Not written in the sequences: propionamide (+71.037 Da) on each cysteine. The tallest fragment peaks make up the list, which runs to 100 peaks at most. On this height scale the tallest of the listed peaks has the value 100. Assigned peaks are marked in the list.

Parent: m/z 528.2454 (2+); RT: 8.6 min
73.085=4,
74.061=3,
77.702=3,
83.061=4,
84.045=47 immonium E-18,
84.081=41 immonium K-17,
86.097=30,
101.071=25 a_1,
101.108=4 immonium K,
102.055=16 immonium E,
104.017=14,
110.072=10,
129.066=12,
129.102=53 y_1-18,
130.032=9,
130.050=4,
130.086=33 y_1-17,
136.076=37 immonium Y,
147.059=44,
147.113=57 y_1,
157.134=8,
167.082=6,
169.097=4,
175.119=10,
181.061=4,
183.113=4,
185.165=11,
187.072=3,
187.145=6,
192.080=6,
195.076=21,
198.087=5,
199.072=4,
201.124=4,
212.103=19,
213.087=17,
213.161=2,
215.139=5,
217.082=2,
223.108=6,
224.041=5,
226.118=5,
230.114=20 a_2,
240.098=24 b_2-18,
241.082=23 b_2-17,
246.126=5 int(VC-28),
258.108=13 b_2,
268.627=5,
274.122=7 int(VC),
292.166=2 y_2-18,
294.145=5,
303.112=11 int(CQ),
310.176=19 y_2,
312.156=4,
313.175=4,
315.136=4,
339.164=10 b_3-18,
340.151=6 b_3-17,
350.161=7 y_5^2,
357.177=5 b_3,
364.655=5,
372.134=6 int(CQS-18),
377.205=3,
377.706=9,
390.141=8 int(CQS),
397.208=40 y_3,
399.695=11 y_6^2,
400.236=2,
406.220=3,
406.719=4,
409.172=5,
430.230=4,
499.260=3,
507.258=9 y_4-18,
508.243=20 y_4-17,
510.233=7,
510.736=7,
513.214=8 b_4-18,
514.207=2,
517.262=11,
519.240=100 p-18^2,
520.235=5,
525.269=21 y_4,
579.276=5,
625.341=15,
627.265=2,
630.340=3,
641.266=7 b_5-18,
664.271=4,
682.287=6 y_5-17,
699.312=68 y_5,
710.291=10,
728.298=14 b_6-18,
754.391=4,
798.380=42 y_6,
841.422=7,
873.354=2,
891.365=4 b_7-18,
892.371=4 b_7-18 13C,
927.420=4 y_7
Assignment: QEVCQSYK 0.99
Modified residues: only the fixed ones
Chemical formula: C44H70N12O16S
Precursor error: +0.9 ppm
Cleavages seen: 7 of 7
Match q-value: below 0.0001
Source protein: Annexin A6 (ANXA6, P08133)
Location: 56-63
Species: Homo sapiens
Neutral mass: 1054.476 Da

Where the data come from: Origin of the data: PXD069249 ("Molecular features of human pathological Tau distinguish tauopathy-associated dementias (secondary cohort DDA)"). The sample is from Homo sapiens. Experimental condition: material: brain tissue, Brodmann area 39; extract: sarkosyl-insoluble fraction; clinical group: Pick's disease. Protein digestion was performed with trypsin. Fragmentation: HCD; instrument: Q Exactive HF.